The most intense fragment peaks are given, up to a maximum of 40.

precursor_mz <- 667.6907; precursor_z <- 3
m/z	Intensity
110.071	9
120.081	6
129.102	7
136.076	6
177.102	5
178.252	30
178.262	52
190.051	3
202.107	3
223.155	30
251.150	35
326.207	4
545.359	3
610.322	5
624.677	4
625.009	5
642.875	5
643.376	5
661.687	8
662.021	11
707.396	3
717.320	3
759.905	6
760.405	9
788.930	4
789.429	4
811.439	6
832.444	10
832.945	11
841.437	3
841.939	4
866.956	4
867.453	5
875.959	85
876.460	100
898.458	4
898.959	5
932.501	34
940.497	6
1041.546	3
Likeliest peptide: HLSSYEIITPWRLTRE
P(correct): 90%
Modified residues: none | Molecular formula: C91H141N25O26 | Precursor mass error: +1.2 ppm | Intensity explained: 70% | From protein: Disintegrin and metalloproteinase domain-containing protein 9 (ADAM9, Q13443) | Position in protein: 39-54 | Measured neutral mass: 2000.050 Da | Order not shown by the fragments: I7-E16
Interpreted peaks:
- 110.07: imm. H
- 136.08: imm. Y
- 223.16: a2
- 251.15: b2
- 642.88: y10²⁺
- 643.38: y10²⁺+i
- 661.69: prec-H2O³⁺
- 662.02: prec-H2O³⁺+i
- 707.40: y11²⁺
- 717.32: b6
- 788.93: y12²⁺
- 789.43: y12²⁺+i
- 832.44: y13²⁺
- 832.95: y13²⁺+i
- 866.96: y14-H2O²⁺
- 867.45: y14-NH3²⁺
- 875.96: y14²⁺
- 876.46: y14²⁺+i
- 932.50: y15²⁺
- 940.50: y7-NH3
- 1041.55: y8-NH3

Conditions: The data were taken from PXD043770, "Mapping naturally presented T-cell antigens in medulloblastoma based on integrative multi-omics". The specimen is from Homo sapiens. Recorded for this sample: material: brain tumor tissue; clinical group: medulloblastoma; extract: HLA class II immunoprecipitation (Tü39 and L243). Peptides analyzed as is, no protease digest. The instrument was Orbitrap Fusion Lumos, and the fragmentation method was HCD.